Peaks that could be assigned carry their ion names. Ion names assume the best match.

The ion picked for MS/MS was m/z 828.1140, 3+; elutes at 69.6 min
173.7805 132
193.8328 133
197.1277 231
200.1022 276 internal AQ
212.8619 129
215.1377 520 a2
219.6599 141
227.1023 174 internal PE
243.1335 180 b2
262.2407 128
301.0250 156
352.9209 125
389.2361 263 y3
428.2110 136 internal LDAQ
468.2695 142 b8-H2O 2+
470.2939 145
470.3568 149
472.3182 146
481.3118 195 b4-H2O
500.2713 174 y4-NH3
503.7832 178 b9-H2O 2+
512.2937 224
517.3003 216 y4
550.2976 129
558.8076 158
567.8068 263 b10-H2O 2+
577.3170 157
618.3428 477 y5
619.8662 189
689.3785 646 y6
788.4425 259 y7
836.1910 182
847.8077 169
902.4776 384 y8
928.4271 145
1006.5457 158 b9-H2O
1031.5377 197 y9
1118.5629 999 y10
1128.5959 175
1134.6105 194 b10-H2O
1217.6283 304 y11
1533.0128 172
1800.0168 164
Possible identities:
  EIKKPELDAQLVSENVATQLEK: 90%
Mods: none
Elemental formula: C108H184N28O38
Theoretical neutral mass: 2481.3326 Da
Error: -5.0 ppm
Matched intensity: 65%
Cleavages seen: 10 of 21
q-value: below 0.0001
Observed mass: 2481.320 Da
Order not shown by the fragments: E1-I2, K3-L11, L20-K22

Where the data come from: The sample was sourced from Nitrospira moscoviensis. Sample conditions: run type: fraction series; strain: M-1; genome: NZ_CP011801.1; material: cells; medium: NOB mineral salts medium with nitrite; setting: membrane bioreactor, steady state; extract: soluble protein fraction, high pH reversed-phase fractionated; fraction: high pH fraction 8. Protein digestion was performed with trypsin. The data come from Q Exactive.